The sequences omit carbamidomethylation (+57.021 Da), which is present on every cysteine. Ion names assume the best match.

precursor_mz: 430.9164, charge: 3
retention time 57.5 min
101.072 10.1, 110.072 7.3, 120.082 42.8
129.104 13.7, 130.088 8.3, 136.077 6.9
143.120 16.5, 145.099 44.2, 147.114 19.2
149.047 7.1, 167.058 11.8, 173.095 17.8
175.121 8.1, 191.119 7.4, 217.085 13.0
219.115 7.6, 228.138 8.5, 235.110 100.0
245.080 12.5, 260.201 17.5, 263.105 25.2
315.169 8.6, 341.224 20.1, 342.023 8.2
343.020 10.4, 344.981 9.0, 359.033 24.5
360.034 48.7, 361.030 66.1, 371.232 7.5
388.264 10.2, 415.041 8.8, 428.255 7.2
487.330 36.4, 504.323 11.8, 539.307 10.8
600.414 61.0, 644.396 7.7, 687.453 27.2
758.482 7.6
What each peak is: no ion series assigned
Shortlist: no confident match
Measured neutral mass: 1289.727 Da

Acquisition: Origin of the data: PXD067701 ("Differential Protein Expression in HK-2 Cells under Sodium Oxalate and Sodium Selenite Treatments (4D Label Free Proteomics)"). The sample was taken from Homo sapiens. Protein cleavage by trypsin. Acquired on Q Exactive with HCD.